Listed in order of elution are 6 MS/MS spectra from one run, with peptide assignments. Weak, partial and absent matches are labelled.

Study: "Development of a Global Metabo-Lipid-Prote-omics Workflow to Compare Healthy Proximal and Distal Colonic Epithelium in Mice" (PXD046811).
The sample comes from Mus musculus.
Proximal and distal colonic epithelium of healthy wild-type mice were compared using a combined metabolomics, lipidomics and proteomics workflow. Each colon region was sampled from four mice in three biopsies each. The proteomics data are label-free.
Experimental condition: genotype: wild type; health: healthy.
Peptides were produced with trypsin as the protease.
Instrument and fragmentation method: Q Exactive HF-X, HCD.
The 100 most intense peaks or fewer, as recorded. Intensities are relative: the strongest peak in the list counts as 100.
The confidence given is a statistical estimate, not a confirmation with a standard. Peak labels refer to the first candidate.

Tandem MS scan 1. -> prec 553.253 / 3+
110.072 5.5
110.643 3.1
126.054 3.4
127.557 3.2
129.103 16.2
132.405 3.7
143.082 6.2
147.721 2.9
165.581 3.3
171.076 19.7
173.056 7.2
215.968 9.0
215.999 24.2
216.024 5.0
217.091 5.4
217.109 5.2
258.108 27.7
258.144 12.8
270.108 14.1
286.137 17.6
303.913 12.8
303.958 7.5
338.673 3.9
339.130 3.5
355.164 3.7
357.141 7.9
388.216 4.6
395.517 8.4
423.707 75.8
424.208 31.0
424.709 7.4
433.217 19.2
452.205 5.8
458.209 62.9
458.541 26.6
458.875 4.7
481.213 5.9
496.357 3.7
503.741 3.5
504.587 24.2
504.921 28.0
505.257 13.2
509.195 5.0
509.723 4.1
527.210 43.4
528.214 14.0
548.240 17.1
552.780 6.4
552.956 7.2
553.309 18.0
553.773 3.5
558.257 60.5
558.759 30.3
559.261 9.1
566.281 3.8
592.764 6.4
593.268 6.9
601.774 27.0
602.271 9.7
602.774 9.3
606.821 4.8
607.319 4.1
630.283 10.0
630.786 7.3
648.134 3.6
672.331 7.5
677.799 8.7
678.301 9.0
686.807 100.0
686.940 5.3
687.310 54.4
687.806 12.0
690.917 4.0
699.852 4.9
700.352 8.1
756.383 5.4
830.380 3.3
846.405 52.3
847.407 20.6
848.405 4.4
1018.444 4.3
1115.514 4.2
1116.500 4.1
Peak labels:
- 433.22: y5
- 217.11: y5²⁺
- 548.24: y6
- 338.67: y7²⁺
- 846.41: y9
- 423.71: y9²⁺
- 481.21: y10²⁺
- 1018.44: y11
- 509.72: y11²⁺
- 1115.51: y12
- 558.26: y12²⁺
- 601.77: y13²⁺
- 630.28: y14²⁺
- 686.81: y15²⁺
- 458.21: y15³⁺
- 173.06: b2
- 286.14: b3
- 592.76: y13-H2O²⁺
- 593.27: y13-NH3²⁺
- 677.80: y15-H2O²⁺
- 678.30: y15-NH3²⁺
- 258.14: a3
- 143.08: internal-P(ox)G-CO
- 171.08: internal-P(ox)G
- 258.11: internal-P(ox)GS
- 270.11: internal-PGD
- 357.14: internal-SPGD
- 527.21: internal-P(ox)GSPGD
- 424.21: y9²⁺ 13C
- 424.71: y9²⁺ 13C2
- 458.54: y15³⁺ 13C
- 458.88: y15³⁺ 13C2
- 528.21: internal-P(ox)GSPGD 13C
- 558.76: y12²⁺ 13C
- 559.26: y12²⁺ 13C2
- 602.27: y13²⁺ 13C
- 602.77: y13²⁺ 13C2
- 630.79: y14²⁺ 13C
- 687.31: y15²⁺ 13C
- 687.81: y15²⁺ 13C2
- 847.41: y9 13C
- 848.41: y9 13C2
Proposed sequence: DGIP(ox)GSPGDP(ox)GKDGGSGR
Posterior probability: 0.75
Other possibilities: none of these, probability 0.25

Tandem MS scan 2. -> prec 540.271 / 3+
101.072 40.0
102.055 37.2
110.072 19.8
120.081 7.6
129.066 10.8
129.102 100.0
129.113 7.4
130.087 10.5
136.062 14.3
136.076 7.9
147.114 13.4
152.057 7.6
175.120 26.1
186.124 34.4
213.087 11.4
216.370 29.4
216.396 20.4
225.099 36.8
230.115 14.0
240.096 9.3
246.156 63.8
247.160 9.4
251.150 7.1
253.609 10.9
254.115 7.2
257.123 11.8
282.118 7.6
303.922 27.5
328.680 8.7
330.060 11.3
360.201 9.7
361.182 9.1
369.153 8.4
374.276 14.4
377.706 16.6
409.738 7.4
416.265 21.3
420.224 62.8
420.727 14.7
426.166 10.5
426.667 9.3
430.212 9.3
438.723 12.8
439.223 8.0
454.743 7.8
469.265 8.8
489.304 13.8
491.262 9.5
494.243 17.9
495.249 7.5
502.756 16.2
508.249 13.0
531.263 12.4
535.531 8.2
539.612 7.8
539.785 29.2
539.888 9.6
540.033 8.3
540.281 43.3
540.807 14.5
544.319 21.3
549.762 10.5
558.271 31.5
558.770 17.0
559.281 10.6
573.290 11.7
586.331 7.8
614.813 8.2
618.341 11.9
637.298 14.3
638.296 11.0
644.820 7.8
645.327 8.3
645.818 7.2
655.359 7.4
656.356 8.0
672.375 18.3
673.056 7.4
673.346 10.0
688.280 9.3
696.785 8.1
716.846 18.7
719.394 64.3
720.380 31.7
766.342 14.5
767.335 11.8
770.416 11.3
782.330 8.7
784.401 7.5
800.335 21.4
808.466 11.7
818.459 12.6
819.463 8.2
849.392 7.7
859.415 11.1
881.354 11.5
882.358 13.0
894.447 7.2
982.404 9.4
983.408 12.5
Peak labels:
- 147.11: y1
- 374.28: y3
- 489.30: y4
- 618.34: y5
- 719.39: y6
- 360.20: y6²⁺
- 818.46: y7
- 409.74: y7²⁺
- 644.82: y11²⁺
- 716.85: y13²⁺
- 186.12: b2
- 800.34: b8
- 129.10: y1-H2O
- 130.09: y1-NH3
- 782.33: b8-H2O
- 102.06: imm. E
- 645.33: y11²⁺ 13C
- 819.46: y7 13C
Proposed sequence: GKSGPDEEVTEDKVK with an M+1 precursor
Posterior probability: 0.99

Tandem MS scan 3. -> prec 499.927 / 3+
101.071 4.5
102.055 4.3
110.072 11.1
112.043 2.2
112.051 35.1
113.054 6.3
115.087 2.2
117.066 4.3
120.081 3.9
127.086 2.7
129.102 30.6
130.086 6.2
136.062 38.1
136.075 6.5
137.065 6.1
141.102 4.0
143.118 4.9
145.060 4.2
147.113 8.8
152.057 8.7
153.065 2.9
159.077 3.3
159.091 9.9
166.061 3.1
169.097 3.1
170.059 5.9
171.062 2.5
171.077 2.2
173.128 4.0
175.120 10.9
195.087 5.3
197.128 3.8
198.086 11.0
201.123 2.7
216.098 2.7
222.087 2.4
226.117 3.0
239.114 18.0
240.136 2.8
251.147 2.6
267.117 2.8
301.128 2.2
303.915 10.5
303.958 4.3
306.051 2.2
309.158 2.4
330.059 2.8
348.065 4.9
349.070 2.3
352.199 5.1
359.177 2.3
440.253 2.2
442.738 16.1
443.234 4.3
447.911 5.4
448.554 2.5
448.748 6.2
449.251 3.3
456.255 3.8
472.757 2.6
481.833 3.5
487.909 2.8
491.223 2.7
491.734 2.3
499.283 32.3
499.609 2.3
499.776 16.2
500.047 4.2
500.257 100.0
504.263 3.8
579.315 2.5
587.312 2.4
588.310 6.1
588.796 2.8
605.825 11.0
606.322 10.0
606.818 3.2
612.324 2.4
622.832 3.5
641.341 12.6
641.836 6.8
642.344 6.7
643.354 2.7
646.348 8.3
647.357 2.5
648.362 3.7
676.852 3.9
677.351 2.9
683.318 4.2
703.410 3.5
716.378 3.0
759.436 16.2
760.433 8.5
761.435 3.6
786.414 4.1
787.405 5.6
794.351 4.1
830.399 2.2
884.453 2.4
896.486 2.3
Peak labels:
- 147.11: y1
- 896.49: y7
- 448.75: y7²⁺
- 605.83: y9²⁺
- 641.34: y10²⁺
- 676.85: y11²⁺
- 145.06: b2
- 216.10: b3
- 129.10: y1-H2O
- 130.09: y1-NH3
- 504.26: y8-NH3²⁺
- 198.09: b3-H2O
- 117.07: a2
- 101.07: imm. Q
- 102.06: imm. E
- 110.07: imm. H
- 159.09: imm. W
- 449.25: y7²⁺ 13C
- 606.32: y9²⁺ 13C
- 606.82: y9²⁺ 13C2
- 677.35: y11²⁺ 13C
Proposed sequence: GSAAWQEHLKQNK with an M+1 precursor
Posterior probability: 0.98

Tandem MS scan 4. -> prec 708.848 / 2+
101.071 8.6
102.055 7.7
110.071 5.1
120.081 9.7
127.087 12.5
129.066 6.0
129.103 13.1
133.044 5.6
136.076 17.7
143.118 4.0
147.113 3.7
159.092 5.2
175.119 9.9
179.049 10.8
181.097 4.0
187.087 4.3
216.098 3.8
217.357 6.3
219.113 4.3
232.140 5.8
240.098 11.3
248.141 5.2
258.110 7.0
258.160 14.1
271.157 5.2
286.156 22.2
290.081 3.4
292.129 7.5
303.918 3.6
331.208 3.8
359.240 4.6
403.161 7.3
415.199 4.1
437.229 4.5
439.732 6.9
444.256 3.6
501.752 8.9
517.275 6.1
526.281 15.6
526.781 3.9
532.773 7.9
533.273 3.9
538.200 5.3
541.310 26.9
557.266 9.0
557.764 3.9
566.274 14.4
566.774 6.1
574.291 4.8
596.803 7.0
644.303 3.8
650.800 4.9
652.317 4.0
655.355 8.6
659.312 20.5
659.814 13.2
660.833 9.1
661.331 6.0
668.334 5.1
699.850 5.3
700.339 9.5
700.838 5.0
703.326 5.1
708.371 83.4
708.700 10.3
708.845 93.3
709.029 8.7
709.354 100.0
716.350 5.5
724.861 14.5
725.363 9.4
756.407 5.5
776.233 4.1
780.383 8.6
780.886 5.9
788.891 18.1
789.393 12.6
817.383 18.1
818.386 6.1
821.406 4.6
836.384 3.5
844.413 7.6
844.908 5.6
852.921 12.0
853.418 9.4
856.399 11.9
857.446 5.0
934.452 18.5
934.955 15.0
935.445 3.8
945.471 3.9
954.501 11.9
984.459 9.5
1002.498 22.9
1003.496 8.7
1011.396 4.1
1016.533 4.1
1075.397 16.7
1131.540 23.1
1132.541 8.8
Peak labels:
- 175.12: y1
- 232.14: y2
- 331.21: y3
- 574.29: y5
- 817.38: y7
- 945.47: y8
- 1002.50: y9
- 501.75: y9²⁺
- 1131.54: y10
- 566.27: y10²⁺
- 659.31: y11²⁺
- 286.16: b2
- 415.20: b3
- 557.27: y5-NH3
- 650.80: y11-NH3²⁺
- 258.16: a2
- 700.34: precursor-NH3²⁺
- 708.85: precursor²⁺
- 102.06: imm. E
- 159.09: imm. W
- 566.77: y10²⁺ 13C
- 659.81: y11²⁺ 13C
- 700.84: precursor-NH3²⁺ 13C
- 818.39: y7 13C
- 1003.50: y9 13C
- 1132.54: y10 13C
Proposed sequence: VWEGKNENEVGR
Posterior probability: 0.99

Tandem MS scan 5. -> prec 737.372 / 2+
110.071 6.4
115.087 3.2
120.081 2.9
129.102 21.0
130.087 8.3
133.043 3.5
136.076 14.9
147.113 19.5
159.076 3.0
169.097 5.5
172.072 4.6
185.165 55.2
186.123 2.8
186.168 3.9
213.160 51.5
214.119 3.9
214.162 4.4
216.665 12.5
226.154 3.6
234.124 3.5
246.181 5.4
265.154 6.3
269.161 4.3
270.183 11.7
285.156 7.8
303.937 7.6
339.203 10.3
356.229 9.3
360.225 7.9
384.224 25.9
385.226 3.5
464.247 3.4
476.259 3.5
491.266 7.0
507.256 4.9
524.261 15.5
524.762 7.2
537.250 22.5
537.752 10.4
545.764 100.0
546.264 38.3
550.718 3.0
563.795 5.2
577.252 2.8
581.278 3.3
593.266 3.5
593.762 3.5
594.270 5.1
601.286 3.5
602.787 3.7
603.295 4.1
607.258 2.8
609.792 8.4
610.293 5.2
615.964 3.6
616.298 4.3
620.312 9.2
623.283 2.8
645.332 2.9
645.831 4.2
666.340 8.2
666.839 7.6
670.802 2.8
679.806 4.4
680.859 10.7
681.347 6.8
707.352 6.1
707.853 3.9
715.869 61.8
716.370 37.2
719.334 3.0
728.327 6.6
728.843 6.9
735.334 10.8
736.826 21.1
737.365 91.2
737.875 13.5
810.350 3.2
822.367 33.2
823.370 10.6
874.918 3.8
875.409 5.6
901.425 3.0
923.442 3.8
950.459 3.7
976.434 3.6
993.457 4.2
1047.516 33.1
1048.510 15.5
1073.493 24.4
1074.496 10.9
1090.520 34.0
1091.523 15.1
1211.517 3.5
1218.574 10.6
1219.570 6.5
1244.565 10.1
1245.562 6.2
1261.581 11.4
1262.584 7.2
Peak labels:
- 147.11: y1
- 246.18: y2
- 360.23: y3
- 491.27: y4
- 620.31: y5
- 735.33: y6
- 822.37: y7
- 1090.52: y9
- 545.76: y9²⁺
- 602.79: y10²⁺
- 1261.58: y11
- 213.16: b2
- 270.18: b3
- 384.22: b4
- 129.10: y1-H2O
- 130.09: y1-NH3
- 976.43: y8-NH3
- 1073.49: y9-NH3
- 537.25: y9-NH3²⁺
- 594.27: y10-NH3²⁺
- 1244.57: y11-NH3
- 464.25: b5-NH3
- 185.17: a2
- 356.23: a4
- 172.07: internal-GN
- 186.12: internal-NV-CO
- 214.12: internal-NV
- 269.16: internal-PK(carb)
- 285.16: internal-LGN
- 186.17: a2 13C
- 214.16: b2 13C
- 385.23: b4 13C
- 537.75: y9-NH3²⁺ 13C
- 546.26: y9²⁺ 13C
- 823.37: y7 13C
- 1074.50: y9-NH3 13C
- 1091.52: y9 13C
- 1245.56: y11-NH3 13C
- 1262.58: y11 13C
Proposed sequence: VLGNPK(carb)SDEMNVK
Posterior probability: 0.90

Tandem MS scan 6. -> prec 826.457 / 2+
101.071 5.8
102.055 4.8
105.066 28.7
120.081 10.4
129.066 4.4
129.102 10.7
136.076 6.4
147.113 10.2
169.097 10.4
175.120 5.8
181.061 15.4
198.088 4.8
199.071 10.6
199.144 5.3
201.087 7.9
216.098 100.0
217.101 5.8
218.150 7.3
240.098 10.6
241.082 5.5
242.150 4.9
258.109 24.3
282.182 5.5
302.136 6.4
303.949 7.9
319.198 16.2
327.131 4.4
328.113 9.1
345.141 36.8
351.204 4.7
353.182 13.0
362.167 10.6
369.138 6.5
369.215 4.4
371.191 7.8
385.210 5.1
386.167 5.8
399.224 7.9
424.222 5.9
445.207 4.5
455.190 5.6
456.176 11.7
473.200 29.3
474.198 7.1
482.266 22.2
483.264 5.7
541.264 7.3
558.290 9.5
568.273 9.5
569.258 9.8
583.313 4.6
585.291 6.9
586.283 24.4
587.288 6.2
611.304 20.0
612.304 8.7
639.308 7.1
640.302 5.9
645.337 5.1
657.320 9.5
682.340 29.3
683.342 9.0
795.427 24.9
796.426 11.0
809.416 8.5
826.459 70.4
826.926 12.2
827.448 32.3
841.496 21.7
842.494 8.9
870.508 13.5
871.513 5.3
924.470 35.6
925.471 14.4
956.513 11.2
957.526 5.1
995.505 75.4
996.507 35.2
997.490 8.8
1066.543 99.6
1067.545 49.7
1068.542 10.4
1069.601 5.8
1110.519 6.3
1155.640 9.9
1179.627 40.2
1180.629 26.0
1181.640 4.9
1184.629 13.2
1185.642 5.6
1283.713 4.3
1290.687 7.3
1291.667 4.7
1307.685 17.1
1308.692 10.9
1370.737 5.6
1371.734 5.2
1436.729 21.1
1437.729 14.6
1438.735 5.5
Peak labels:
- 175.12: y1
- 841.50: y7
- 956.51: y8
- 1069.60: y9
- 1184.63: y10
- 1283.71: y11
- 1370.74: y12
- 169.10: b2
- 282.18: b3
- 369.22: b4
- 583.31: b6
- 351.20: b4-H2O
- 826.46: precursor²⁺
- 101.07: imm. Q
- 842.49: y7 13C
- 1185.64: y10 13C
- 1371.73: y12 13C
Proposed sequence: APLSVDIDPTIQQVR
Posterior probability: 0.90